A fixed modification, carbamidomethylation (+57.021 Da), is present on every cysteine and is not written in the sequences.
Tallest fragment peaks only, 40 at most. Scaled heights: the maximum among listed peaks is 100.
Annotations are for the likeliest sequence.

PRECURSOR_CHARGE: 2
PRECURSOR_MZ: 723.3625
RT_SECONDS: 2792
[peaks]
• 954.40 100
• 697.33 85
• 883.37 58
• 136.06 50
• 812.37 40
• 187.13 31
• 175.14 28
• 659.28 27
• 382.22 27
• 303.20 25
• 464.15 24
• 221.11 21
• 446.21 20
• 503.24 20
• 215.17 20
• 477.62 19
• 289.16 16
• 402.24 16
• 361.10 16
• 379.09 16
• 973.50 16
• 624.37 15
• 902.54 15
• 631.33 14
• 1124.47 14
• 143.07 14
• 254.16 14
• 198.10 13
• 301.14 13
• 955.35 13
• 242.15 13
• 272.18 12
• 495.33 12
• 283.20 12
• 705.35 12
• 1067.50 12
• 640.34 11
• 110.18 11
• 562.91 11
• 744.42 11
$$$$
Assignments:
110.18  imm H
175.14  y(1)
221.11  b(2)
272.18  y(2)-NH3
289.16  y(2)
361.10  b(4)-H2O
379.09  b(4)
402.24  y(3)
464.15  a(5)
477.62  y(9)++
503.24  y(4)
562.91  y(11)++
640.34  y(5)
697.33  y(6)
812.37  y(7)
883.37  y(8)
954.40  y(9)
955.35  y(9) 13C
1067.50  y(10)
1124.47  y(11)
Likeliest peptide: YGTGIAADGHTLNR (almost certain)
PTMs: none
Molecular formula: C61H96N20O21
Backbone bonds with an ion: 12 of 13
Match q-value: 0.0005
Observed mass: 1444.710 Da

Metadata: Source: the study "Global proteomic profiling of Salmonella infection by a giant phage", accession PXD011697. Species sampled: Salmonella phage SPN3US. The sample: material: cells; medium: M9CA medium with glucose. Enzyme used for proteolysis: trypsin. Instrument for these spectra: Orbitrap Fusion Lumos. Fragments were measured at unit resolution, so match them within 0.5 m/z.